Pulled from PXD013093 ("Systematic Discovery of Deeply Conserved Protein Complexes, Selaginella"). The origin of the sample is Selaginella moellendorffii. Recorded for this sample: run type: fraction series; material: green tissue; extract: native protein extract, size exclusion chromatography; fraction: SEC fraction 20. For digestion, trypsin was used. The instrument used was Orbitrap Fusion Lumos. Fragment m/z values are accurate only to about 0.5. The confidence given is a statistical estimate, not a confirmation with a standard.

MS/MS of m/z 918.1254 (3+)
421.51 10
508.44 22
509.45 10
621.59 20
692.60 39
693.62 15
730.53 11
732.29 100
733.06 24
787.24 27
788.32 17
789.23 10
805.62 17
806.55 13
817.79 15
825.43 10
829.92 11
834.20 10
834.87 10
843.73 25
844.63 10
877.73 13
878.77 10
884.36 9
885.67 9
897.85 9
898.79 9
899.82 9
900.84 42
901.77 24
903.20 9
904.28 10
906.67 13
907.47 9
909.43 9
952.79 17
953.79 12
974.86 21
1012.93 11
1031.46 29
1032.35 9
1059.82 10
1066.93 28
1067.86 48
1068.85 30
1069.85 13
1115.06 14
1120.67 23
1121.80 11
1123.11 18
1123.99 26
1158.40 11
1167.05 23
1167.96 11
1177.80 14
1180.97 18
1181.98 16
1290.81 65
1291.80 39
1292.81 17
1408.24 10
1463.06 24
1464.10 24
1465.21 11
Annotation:
421.51 y3
508.44 y4
621.59 y5
692.60 y6
805.62 y7
952.79 y8
1067.86 y9
1180.97 y10
1463.06 y13
732.29 y13^2
730.53 b6
1120.67 b9
1177.80 b10
1290.81 b11
787.24 b14^2
843.73 b15^2
900.84 b16^2
974.86 b17^2
1031.46 b18^2
1066.93 b19^2
1167.05 b21^2
693.62 y6+i
953.79 y8+i
1121.80 b9+i
1181.98 y10+i
1291.80 b11+i
1464.10 y13+i
Best match: KDEEDIM[Oxidation]GWGLPNAIDFIALSFVR 0.99
Molecular formula: C125H190N30O38S; Calculated monoisotopic mass: 2751.3578 Da; Precursor mass error: -1.2 ppm; Intensity explained: 61%; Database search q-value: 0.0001; Measured neutral mass: 2751.354 Da